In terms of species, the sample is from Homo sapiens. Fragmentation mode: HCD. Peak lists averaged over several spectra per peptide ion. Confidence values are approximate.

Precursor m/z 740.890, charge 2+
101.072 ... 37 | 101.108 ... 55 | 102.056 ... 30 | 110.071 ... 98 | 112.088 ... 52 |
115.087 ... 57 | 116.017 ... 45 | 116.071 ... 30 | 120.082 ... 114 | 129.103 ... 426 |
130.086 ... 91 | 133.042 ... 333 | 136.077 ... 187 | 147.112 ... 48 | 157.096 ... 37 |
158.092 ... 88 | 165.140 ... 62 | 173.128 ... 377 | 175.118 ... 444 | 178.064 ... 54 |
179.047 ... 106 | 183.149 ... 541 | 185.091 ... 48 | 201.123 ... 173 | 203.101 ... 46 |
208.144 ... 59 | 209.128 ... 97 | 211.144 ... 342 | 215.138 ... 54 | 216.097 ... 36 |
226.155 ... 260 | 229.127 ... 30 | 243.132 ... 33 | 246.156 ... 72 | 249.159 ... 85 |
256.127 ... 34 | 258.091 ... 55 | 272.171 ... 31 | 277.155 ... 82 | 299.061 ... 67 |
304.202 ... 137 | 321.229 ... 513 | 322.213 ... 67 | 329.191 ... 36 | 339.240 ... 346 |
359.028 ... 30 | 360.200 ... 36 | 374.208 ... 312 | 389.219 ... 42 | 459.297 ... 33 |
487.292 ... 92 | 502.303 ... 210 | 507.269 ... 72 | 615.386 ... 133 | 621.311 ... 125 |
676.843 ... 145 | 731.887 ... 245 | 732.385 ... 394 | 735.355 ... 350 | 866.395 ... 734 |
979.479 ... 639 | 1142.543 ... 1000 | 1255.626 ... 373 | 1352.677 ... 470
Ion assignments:
y1	175.118
y2	246.156
y3	360.200
y4	507.269
y5	621.311
y6	735.355
y7	866.395
y8	979.479
y9	1142.543
y10	1255.626
y11	1352.677
y11 2+	676.843
b2	226.155
b3	339.240
b4	502.303
b5	615.386
y1-NH3	158.092
y2-NH3	229.127
b2-H2O	208.144
b2-NH3	209.128
b3-H2O	321.229
b3-NH3	322.213
a1	101.108
parent-H2O 2+	731.887
parent-NH3 2+	732.385
PI-CO internal	183.149
PI internal	211.144
IY-CO internal	249.159
IY internal	277.155
PIY internal	374.208
PIYL internal	487.292
immonium R-NH3	112.088
immonium F	120.082
immonium Y	136.077
Peptide call: KPIYLMNNFNAR
Match confidence: 99%
Not ruled out: none
Modifications: none
Elemental formula: C67H105N19O17S
Calculated monoisotopic mass: 1479.7657 Da
Intensity explained: 77%
Taxon: Homo sapiens